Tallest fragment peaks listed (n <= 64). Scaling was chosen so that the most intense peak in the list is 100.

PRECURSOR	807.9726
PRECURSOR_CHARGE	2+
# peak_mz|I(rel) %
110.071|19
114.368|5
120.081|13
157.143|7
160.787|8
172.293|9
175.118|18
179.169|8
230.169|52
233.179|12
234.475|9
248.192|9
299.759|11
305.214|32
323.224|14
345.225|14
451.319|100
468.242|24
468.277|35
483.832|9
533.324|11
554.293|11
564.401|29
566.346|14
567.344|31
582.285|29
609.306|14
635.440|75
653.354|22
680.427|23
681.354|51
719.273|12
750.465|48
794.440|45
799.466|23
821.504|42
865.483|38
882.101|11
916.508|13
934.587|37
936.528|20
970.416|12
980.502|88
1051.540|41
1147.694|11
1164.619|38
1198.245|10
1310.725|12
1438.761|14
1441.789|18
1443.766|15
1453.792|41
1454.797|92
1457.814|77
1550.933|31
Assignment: [TMTpro]-M[Dioxidation]NVLADALK[TMTpro]
Reliability: strong
Mods: a TMTpro tag on the N-terminus, dioxidation on M1 and a TMTpro tag on K9 | Molecular formula: C58[13C]14H125N13[15N]4O21S | Bond coverage: 8 of 8 | Organism: Mus musculus | Measured neutral mass: 1613.931 Da | Order not fixed by the main ion series: none
Fragment annotation: intact tag 305.214 | y1+ 451.319 | b1+ 468.242 | a2+ 554.293 | y2+ 564.401 | b2+ 582.285 | y3+ 635.440 | a3+ 653.354 | b3+ 681.354 | y4+ 750.465 | b4+ 794.440 | precursor-NH3++ 799.466 | y5+ 821.504 | b5+ 865.483 | y6+ 934.587 | b6+ 980.502 | b7+ 1051.540 | y8+ 1147.694 | b8+ 1164.619

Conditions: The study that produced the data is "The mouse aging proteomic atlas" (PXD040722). Biological source: Mus musculus. Experimental condition: strain: C57BL/6J; genotype: wild type; mixed in run: ages 6, 15, 24 and 30 months. Digestion of the proteins employed trypsin. Spectrometer: Orbitrap Fusion Lumos.